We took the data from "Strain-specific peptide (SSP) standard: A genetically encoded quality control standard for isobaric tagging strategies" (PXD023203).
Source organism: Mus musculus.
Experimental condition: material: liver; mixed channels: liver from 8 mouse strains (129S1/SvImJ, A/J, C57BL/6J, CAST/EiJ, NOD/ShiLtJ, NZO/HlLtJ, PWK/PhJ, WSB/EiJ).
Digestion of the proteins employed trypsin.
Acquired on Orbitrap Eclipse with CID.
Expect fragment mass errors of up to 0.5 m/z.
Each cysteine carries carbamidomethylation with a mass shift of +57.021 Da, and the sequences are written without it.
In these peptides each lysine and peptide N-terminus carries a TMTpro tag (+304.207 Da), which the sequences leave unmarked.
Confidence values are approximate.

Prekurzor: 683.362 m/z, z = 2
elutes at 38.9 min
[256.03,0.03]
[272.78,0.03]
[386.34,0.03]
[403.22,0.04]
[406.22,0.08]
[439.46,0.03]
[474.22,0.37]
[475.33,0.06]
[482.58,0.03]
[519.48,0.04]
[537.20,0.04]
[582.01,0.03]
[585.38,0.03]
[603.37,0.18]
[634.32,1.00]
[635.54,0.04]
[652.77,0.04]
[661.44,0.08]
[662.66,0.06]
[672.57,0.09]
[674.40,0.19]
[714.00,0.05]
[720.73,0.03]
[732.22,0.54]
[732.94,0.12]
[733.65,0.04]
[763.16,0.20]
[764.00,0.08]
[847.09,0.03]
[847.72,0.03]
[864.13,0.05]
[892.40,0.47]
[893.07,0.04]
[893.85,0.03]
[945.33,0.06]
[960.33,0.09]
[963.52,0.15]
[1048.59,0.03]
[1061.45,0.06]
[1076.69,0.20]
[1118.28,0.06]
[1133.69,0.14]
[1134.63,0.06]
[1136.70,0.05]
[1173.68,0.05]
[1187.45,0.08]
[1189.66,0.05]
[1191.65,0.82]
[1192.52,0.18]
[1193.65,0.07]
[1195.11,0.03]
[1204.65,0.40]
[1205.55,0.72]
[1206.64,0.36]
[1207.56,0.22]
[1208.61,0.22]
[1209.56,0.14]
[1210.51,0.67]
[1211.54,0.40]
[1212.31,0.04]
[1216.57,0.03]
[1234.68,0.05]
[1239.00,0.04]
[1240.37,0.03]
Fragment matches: 403.22 (y3); 474.22 (y4); 603.37 (y5); 732.22 (y6); 960.33 (y8); 406.22 (b1); 519.48 (b2); 634.32 (b3); 763.16 (b4); 892.40 (b5); 963.52 (b6); 1076.69 (b7); 1191.65 (b8); 585.38 (y5-H2O); 945.33 (b6-H2O); 1173.68 (b8-H2O); 1048.59 (a7); 674.40 (parent-H2O++); 475.33 (y4 iso1); 764.00 (b4 iso1); 1192.52 (b8 iso1)
Candidate sequences:
- TLDEEALDR - 99%
Modified residues: only the fixed ones | Chemical formula: C51[13C]7H97N13[15N]2O22 | Share of listed intensity explained: 50% | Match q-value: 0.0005 | Observed mass: 1364.709 Da | Residues the ladder does not order: none